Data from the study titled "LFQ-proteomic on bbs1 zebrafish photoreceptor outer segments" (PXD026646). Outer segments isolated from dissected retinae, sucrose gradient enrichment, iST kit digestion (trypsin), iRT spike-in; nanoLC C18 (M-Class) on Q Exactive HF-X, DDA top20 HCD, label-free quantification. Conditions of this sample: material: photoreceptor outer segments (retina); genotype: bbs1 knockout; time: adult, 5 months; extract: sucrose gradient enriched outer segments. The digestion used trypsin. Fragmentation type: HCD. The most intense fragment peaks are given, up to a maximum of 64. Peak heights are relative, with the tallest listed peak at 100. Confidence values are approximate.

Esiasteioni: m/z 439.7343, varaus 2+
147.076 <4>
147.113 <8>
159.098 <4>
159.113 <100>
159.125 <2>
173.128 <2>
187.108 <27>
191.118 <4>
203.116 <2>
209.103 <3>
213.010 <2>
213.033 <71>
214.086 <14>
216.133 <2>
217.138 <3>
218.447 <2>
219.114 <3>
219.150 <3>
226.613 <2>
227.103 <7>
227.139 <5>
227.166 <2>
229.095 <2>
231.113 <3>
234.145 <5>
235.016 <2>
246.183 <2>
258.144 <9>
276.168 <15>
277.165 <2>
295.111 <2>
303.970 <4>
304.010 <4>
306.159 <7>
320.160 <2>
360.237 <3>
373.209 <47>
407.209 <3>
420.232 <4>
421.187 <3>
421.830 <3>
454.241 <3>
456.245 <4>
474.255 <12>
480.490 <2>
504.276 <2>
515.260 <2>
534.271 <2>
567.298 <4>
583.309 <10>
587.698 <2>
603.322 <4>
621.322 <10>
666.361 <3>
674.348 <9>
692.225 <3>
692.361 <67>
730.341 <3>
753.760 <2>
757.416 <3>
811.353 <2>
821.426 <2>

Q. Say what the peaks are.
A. 147.113 = y1 | 373.209 = y3 | 474.255 = y4 | 621.322 = y5 | 692.361 = y6 | 187.108 = b2 | 258.144 = b3 | 456.245 = y4-H2O | 674.348 = y6-H2O | 159.113 = a2 | 191.118 = internal-AF-CO | 219.114 = internal-AF | 227.103 = internal-PE | 320.160 = internal-AFT

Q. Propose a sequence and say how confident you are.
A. {"SVAFTPEK": "99%"}